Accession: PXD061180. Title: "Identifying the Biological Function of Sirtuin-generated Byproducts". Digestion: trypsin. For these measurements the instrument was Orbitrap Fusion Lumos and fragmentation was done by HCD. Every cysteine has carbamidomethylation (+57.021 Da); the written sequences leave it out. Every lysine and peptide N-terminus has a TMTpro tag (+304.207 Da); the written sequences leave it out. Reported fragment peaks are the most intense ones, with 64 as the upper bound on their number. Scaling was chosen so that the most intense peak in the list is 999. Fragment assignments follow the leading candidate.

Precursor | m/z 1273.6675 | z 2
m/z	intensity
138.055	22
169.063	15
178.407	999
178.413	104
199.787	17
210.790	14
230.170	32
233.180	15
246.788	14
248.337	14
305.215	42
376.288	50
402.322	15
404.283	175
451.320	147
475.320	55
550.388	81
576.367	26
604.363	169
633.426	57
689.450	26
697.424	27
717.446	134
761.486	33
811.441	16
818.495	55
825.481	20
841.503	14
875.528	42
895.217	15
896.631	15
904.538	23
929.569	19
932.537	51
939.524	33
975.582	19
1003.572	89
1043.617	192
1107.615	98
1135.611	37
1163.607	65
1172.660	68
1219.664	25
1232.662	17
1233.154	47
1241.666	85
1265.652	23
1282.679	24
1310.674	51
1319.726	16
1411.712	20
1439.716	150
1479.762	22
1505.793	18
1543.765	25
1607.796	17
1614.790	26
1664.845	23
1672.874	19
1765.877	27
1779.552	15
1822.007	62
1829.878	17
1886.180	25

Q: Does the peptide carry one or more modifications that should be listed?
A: Yes. The peptide carries the following: oxidation on M15.

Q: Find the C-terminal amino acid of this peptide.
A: K, lysine.

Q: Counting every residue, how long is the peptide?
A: Number of residues: 17.

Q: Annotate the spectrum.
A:
ion	m/z
y1	451.32
y2	550.39
y3	697.42
y4	825.48
y5	939.52
y7	1107.62
y10	1543.77
y11	1614.79
y13	1829.88
b1	404.28
b2	475.32
b3	604.36
b4	717.45
b5	818.50
b6	932.54
b7	1003.57
b8	1163.61
b9	1310.67
b10	1439.72
b12	1607.80
y3-CH4SO	633.43
y4-CH4SO	761.49
y5-CH4SO	875.53
y7-CH4SO	1043.62
y8-CH4SO	1172.66
y9-CH4SO	1319.73
y10-CH4SO	1479.76
y12-CH4SO	1664.85
y13-CH4SO	1765.88
a1	376.29
a3	576.37
a4	689.45
a6	904.54
a7	975.58
a8	1135.61
a9	1282.68
a10	1411.71
precursor-CH4SO 2+	1241.67
intact tag	305.22

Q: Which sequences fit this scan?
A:
1. VAEITNACFEPANQM(+15.99)VK, probability 99%

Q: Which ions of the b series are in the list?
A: b1, b2, b3, b4, b5, b6, b7, b8, b9, b10 and b12.